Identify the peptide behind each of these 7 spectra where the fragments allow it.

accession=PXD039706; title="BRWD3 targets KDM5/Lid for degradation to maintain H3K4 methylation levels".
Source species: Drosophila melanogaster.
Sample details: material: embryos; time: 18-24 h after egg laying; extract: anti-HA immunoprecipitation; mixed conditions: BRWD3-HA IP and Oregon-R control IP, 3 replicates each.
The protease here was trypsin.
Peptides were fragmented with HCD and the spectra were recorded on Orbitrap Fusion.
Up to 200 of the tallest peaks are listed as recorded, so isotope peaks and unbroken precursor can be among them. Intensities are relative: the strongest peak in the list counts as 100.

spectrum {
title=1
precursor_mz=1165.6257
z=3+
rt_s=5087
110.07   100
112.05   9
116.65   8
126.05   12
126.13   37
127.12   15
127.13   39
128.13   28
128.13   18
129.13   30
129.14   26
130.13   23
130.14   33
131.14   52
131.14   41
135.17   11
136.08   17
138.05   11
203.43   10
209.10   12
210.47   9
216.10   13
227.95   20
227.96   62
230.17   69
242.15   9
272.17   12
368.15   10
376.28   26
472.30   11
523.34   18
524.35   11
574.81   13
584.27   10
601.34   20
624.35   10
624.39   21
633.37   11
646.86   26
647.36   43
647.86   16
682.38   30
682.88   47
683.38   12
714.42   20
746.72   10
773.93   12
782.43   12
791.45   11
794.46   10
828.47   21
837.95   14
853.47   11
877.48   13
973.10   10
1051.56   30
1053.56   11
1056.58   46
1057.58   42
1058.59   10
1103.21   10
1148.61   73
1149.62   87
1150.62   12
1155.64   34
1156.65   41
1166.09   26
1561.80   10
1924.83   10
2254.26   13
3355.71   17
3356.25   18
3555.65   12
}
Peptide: [+229.1629]-IEEINLDVHAISQLQEQGVPPTNDTFK[+229.1629] via the M+1 peak
Certainty: 98%
Assigned peaks: imm(H) 110.07 | reporter ion 126.13 | reporter ion 127.12 | reporter ion 127.13 | reporter ion 128.13 | reporter ion 128.13 | reporter ion 129.13 | reporter ion 129.14 | reporter ion 130.13 | reporter ion 130.14 | reporter ion 131.14 | reporter ion 131.14 | HA internal 209.10 | SQ internal 216.10 | tag ion 230.17 | QL internal 242.15 | y1 376.28 | b2 472.30 | y2 523.34 | y2 iso1 524.35 | y8++ 574.81 | b3 601.34 | y3 624.39 | b9++ 646.86 | b9++ iso1 647.36 | b9++ iso2 647.86 | b10++ 682.38 | b10++ iso1 682.88 | b10++ iso2 683.38 | b4 714.42 | b12-NH3++ 773.93 | b12++ 782.43 | b5 828.47 | b13-NH3++ 837.95 | y5 853.47 | y7 1051.56 | b7 1056.58 | b7 iso1 1057.58 | b7 iso2 1058.59 | y8 1148.61 | y8 iso1 1149.62 | y8 iso2 1150.62 | b8 1155.64 | b8 iso1 1156.65 | y12 1561.80

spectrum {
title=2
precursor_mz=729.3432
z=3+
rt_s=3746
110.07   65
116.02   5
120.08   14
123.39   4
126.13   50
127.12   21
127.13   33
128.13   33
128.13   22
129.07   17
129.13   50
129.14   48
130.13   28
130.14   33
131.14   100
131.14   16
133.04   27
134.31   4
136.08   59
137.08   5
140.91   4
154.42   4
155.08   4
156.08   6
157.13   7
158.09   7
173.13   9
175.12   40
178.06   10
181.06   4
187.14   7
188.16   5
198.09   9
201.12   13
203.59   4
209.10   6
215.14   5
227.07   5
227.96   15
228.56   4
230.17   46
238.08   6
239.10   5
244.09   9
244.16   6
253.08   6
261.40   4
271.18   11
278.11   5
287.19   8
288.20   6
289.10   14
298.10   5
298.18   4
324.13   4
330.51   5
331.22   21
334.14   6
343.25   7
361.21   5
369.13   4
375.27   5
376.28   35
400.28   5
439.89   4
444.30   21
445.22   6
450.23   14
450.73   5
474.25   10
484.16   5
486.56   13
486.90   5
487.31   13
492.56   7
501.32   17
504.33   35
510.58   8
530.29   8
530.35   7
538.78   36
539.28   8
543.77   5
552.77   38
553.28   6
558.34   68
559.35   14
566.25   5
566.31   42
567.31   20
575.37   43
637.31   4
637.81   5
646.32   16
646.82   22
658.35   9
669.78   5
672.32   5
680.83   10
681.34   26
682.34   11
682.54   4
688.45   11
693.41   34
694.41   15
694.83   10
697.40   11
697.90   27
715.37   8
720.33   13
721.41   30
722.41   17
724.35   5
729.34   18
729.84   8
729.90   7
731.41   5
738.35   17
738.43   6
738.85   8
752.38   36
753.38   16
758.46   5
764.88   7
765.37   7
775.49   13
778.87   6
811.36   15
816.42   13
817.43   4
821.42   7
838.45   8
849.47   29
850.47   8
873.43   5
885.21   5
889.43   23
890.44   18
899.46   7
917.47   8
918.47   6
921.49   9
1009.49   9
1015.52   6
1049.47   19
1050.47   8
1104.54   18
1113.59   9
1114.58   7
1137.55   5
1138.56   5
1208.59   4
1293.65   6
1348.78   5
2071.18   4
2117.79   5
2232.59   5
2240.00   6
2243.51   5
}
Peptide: [+229.1629]-TLGGYQC[+57.0215]QC[+57.0215]HADFMLR
Certainty: 99%
Assigned peaks: imm(H) 110.07 | imm(F) 120.08 | reporter ion 126.13 | reporter ion 127.12 | reporter ion 127.13 | reporter ion 128.13 | reporter ion 128.13 | reporter ion 129.13 | reporter ion 129.14 | reporter ion 130.13 | reporter ion 130.14 | reporter ion 131.14 | reporter ion 131.14 | imm(C(cam)) 133.04 | imm(Y) 136.08 | imm(Y) iso1 137.08 | y1-NH3 158.09 | y1 175.12 | tag ion 230.17 | y2-NH3 271.18 | GGY internal 278.11 | y2 288.20 | HAD internal 324.13 | b1 331.22 | ADF internal 334.14 | C[+57.0215]HA internal 369.13 | b2 444.30 | y7++ 445.22 | C[+57.0215]HAD internal 484.16 | b3 501.32 | a4 530.35 | b4 558.34 | b4 iso1 559.35 | y4 566.31 | y4 iso1 567.31 | y5 681.34 | y5 iso1 682.34 | a5 693.41 | a5 iso1 694.41 | b5 721.41 | b5 iso1 722.41 | precursor+++ 729.34 | y6 752.38 | y6 iso1 753.38 | b6 849.47 | b6 iso1 850.47 | y7 889.43 | y7 iso1 890.44 | b7 1009.49 | y8 1049.47 | y8 iso1 1050.47 | b8 1137.55 | b8 iso1 1138.56

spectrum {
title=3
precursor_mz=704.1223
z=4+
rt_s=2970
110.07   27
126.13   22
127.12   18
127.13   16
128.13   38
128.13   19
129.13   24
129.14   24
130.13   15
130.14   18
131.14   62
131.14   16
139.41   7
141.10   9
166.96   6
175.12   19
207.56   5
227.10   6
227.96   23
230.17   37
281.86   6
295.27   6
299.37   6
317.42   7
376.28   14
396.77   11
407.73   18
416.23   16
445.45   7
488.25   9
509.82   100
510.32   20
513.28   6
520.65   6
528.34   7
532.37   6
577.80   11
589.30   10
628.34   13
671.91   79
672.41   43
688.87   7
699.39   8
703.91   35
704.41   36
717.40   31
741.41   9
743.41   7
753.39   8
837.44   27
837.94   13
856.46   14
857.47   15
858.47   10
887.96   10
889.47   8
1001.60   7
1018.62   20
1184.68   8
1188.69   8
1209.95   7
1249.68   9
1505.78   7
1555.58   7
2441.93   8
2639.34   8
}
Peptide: EETK[+229.1629]PPQTPAEGEGDPEFIK[+229.1629]R
Certainty: 99%
Assigned peaks: reporter ion 126.13 | reporter ion 127.12 | reporter ion 127.13 | reporter ion 128.13 | reporter ion 128.13 | reporter ion 129.13 | reporter ion 129.14 | reporter ion 130.13 | reporter ion 130.14 | reporter ion 131.14 | reporter ion 131.14 | y1 175.12 | PE internal 227.10 | tag ion 230.17 | y4++ 396.77 | b5++ 407.73 | y6++ 509.82 | y6++ iso1 510.32 | y10++ 688.87 | b4-H2O 699.39 | b4 717.40 | y11++ 753.39 | y13++ 837.44 | y13++ iso1 837.94 | y14++ 887.96 | y6-NH3 1001.60 | y6 1018.62 | y11 1505.78 | b20 2639.34

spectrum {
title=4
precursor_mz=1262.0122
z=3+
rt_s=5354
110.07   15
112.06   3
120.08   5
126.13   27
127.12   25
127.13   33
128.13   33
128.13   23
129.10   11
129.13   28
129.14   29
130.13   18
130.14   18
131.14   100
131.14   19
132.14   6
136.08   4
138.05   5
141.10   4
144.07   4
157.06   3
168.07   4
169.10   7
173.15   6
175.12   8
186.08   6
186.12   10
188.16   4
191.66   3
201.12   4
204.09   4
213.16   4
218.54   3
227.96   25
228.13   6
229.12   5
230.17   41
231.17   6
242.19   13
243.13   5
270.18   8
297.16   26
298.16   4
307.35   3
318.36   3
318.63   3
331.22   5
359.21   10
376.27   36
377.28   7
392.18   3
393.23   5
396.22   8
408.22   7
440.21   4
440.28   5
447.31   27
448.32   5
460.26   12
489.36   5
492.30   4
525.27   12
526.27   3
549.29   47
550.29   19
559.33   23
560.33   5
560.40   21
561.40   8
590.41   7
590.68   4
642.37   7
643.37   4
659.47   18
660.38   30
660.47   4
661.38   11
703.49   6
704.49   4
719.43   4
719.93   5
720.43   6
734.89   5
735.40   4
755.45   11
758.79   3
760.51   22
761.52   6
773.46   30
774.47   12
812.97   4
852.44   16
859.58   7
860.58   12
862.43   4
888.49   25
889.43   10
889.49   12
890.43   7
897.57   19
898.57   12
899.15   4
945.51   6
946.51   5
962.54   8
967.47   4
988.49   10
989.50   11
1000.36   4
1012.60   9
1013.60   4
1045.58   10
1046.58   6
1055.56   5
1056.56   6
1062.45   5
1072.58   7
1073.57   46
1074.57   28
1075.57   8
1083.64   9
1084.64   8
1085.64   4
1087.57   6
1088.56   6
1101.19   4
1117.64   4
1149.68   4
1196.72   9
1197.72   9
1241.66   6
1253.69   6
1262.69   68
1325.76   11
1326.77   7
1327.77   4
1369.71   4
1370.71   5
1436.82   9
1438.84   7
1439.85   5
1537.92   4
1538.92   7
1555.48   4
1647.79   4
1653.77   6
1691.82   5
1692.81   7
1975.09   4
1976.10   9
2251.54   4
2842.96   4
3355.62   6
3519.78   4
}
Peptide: [+229.1629]-ETVTIN[+0.9840]GQPAQVEYSNGDIVIELADHTVIAK[+229.1629]
Certainty: 99%
Assigned peaks: imm(H) 110.07 | reporter ion 126.13 | reporter ion 127.12 | reporter ion 127.13 | reporter ion 128.13 | reporter ion 128.13 | reporter ion 129.13 | reporter ion 129.14 | reporter ion 130.13 | reporter ion 130.14 | reporter ion 131.14 | reporter ion 131.14 | reporter ion iso1 132.14 | imm(Y) 136.08 | PA-CO internal 141.10 | PA internal 169.10 | TV internal 201.12 | IV internal 213.16 | QV internal 228.13 | IN[+0.9840] internal 229.12 | tag ion 230.17 | tag ion iso1 231.17 | IE internal 243.13 | QPA internal 297.16 | QPA internal iso1 298.16 | a1 331.22 | b1 359.21 | y1 376.27 | y1 iso1 377.28 | VEY internal 392.18 | PAQV internal 396.22 | y6-H2O++ 440.28 | y2 447.31 | y2 iso1 448.32 | b2 460.26 | PAQVE internal 525.27 | PAQVE internal iso1 526.27 | b3 559.33 | b3 iso1 560.33 | y3 560.40 | y3 iso1 561.40 | b4-H2O 642.37 | b4-H2O iso1 643.37 | y4 659.47 | b4 660.38 | y4 iso1 660.47 | b4 iso1 661.38 | y11++ 719.93 | y11++ iso1 720.43 | b5-H2O 755.45 | y5 760.51 | y5 iso1 761.52 | b5 773.46 | b5 iso1 774.47 | b6 888.49 | b6 iso1 889.49 | y6 897.57 | y6 iso1 898.57 | b7 945.51 | b7 iso1 946.51 | y7 1012.60 | y7 iso1 1013.60 | a8 1045.58 | a8 iso1 1046.58 | b8-H2O 1055.56 | b8-H2O iso1 1056.56 | b8 1073.57 | b8 iso1 1074.57 | b8 iso2 1075.57 | y8 1083.64 | y8 iso1 1084.64 | y8 iso2 1085.64 | y9 1196.72 | y9 iso1 1197.72 | b10 1241.66 | y10 1325.76 | y10 iso1 1326.77 | y10 iso2 1327.77 | b11 1369.71 | b11 iso1 1370.71 | y11 1438.84 | y11 iso1 1439.85 | y12 1537.92 | y12 iso1 1538.92

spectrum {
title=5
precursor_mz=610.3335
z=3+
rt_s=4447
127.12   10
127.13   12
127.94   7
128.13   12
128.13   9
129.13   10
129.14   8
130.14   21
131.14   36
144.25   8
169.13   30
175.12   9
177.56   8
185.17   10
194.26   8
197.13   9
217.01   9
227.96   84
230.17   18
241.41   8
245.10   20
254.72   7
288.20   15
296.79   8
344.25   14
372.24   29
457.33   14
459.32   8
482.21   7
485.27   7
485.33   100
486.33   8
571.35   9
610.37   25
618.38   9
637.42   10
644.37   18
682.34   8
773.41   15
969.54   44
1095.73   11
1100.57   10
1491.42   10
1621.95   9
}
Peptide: [+229.1629]-AAIPM[+15.9949]MPVENIEIR
Certainty: 80%
Other possibilities: [+229.1629]-AAIPMM[+15.9949]PVENIEIR (confidence 10%); [+229.1629]-AAIP[+15.9949]MMPVENIEIR (confidence 5%)
Assigned peaks for the first candidate: reporter ion 127.12 | reporter ion 127.13 | reporter ion 128.13 | reporter ion 128.13 | reporter ion 129.13 | reporter ion 129.14 | reporter ion 130.14 | reporter ion 131.14 | PV-CO internal 169.13 | y1 175.12 | PV internal 197.13 | tag ion 230.17 | PM[+15.9949] internal 245.10 | y2 288.20 | a2 344.25 | b2 372.24 | a3 457.33 | y8++ 485.27 | b3 485.33 | b3 iso1 486.33 | y5 644.37 | PVENIE internal 682.34 | y6 773.41 | y8 969.54 | y9 1100.57

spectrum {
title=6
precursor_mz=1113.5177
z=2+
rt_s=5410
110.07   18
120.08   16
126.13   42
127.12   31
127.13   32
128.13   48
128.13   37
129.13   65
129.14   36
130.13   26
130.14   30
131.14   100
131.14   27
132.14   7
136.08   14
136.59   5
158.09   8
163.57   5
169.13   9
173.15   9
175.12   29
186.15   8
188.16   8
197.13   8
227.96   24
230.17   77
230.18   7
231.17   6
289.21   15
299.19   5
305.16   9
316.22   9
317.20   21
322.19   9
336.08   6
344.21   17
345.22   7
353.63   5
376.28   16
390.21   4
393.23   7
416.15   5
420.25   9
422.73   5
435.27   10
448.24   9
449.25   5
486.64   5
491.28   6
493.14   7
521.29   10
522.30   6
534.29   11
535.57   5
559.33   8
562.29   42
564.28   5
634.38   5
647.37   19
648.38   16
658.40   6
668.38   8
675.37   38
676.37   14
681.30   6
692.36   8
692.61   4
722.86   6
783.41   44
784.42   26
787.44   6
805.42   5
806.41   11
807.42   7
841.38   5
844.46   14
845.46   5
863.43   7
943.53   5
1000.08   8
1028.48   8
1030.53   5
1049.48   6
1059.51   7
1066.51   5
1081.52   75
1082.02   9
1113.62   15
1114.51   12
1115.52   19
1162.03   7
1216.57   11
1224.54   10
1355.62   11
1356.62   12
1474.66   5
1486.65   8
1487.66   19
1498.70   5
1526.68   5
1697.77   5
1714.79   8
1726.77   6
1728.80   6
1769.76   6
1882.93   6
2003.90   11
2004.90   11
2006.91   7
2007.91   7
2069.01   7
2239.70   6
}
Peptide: [+229.1629]-SMNIMGM[+15.9949]TSEDFNSIFR via the M+1 peak
Certainty: 99%
Assigned peaks: imm(F) 120.08 | reporter ion 126.13 | reporter ion 127.12 | reporter ion 127.13 | reporter ion 128.13 | reporter ion 128.13 | reporter ion 129.13 | reporter ion 129.14 | reporter ion 130.13 | reporter ion 130.14 | reporter ion 131.14 | reporter ion 131.14 | reporter ion iso1 132.14 | y1-NH3 158.09 | y1 175.12 | tag ion 230.17 | tag ion iso1 231.17 | a1 289.21 | y2-NH3 305.16 | b1 317.20 | y2 322.19 | a2 420.25 | y3 435.27 | b2 448.24 | b2 iso1 449.25 | y4 522.30 | a3 534.29 | b3 562.29 | a4 647.37 | a4 iso1 648.38 | b4 675.37 | b4 iso1 676.37 | y6 783.41 | y6 iso1 784.42 | b5 806.41 | b5 iso1 807.42 | b6 863.43 | y12-CH4SO 1355.62 | y12-CH4SO iso1 1356.62 | b14-CH4SO 1726.77

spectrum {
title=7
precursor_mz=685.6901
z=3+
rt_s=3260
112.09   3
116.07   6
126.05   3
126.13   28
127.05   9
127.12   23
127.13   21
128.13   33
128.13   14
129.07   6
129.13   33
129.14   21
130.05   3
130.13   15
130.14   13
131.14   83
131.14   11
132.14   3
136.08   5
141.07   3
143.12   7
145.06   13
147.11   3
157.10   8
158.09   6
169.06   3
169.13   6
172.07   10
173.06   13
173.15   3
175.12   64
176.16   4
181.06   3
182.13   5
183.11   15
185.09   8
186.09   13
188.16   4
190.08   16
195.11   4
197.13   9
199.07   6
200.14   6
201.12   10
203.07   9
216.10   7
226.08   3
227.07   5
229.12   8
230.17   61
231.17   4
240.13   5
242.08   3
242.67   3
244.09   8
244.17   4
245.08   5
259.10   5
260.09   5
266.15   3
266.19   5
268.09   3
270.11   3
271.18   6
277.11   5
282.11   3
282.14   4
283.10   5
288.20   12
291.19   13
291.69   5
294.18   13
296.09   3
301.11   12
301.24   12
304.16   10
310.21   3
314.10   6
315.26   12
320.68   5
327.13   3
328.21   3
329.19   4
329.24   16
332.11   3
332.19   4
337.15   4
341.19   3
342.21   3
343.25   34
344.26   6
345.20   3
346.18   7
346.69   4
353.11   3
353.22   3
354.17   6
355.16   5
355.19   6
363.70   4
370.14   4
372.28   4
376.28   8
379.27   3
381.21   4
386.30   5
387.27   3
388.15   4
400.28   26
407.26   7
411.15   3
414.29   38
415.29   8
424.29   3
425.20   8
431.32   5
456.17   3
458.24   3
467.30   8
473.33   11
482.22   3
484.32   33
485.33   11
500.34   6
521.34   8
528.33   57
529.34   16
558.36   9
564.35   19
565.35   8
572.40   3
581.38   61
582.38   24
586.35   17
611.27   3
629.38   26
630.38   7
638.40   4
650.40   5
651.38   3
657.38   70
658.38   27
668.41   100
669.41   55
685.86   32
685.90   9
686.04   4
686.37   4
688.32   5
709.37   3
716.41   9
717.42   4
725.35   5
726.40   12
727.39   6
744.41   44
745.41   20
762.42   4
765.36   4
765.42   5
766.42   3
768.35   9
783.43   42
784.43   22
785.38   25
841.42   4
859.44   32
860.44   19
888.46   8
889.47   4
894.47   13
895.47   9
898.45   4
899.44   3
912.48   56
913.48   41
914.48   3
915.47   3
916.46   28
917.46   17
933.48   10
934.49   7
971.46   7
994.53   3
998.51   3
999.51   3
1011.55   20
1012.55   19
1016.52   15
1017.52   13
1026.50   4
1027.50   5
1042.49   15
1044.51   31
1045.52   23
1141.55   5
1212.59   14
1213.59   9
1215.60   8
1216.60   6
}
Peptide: [+229.1629]-LANESN[+0.9840]GQVEDSPPVIR
Certainty: 99%
Assigned peaks: imm(R-NH3) 112.09 | reporter ion 126.13 | reporter ion 127.12 | reporter ion 127.13 | reporter ion 128.13 | reporter ion 128.13 | reporter ion 129.13 | reporter ion 129.14 | reporter ion 130.13 | reporter ion 130.14 | reporter ion 131.14 | reporter ion 131.14 | reporter ion iso1 132.14 | N[+0.9840]G-CO internal 145.06 | SP-CO internal 157.10 | y1-NH3 158.09 | PV-CO internal 169.13 | N[+0.9840]G internal 173.06 | y1 175.12 | SP internal 185.09 | AN internal 186.09 | PP internal 195.11 | PV internal 197.13 | VE-CO internal 201.12 | SN[+0.9840] internal 203.07 | NE-CO internal 216.10 | NE-H2O internal 226.08 | ED-H2O internal 227.07 | VE internal 229.12 | tag ion 230.17 | tag ion iso1 231.17 | SN[+0.9840]G-H2O internal 242.08 | y4++ 242.67 | NE internal 244.09 | ED internal 245.08 | SN[+0.9840]G internal 260.09 | y2-NH3 271.18 | SPP internal 282.14 | y2 288.20 | y5++ 291.19 | y5++ iso1 291.69 | PPV internal 294.18 | N[+0.9840]GQ internal 301.11 | PVI internal 310.21 | ESN[+0.9840]-H2O internal 314.10 | a1 315.26 | ESN[+0.9840] internal 332.11 | b1 343.25 | b1 iso1 344.26 | SPPV internal 381.21 | a2 386.30 | y3 387.27 | SN[+0.9840]GQ internal 388.15 | PPVI internal 407.26 | b2 414.29 | b2 iso1 415.29 | y4-NH3 467.30 | y4 484.32 | y4 iso1 485.33 | a3 500.34 | b3 528.33 | b3 iso1 529.34 | y5-NH3 564.35 | y5-NH3 iso1 565.35 | y5 581.38 | y5 iso1 582.38 | a4 629.38 | a4 iso1 630.38 | y6-H2O 650.40 | y6-NH3 651.38 | b4 657.38 | b4 iso1 658.38 | y6 668.41 | y6 iso1 669.41 | a5 716.41 | a5 iso1 717.42 | b5-H2O 726.40 | b5 744.41 | b5 iso1 745.41 | y7-H2O 765.42 | y7-H2O iso1 766.42 | y7 783.43 | y7 iso1 784.43 | b6-H2O 841.42 | b6 859.44 | b6 iso1 860.44 | a7 888.46 | a7 iso1 889.47 | y8-H2O 894.47 | y8-H2O iso1 895.47 | b7-H2O 898.45 | b7-H2O iso1 899.44 | y8 912.48 | y8 iso1 913.48 | y8 iso2 914.48 | b7 916.46 | b7 iso1 917.46 | y9 1011.55 | y9 iso1 1012.55 | a8 1016.52 | a8 iso1 1017.52 | b8-H2O 1026.50 | b8-H2O iso1 1027.50 | b8 1044.51 | b8 iso1 1045.52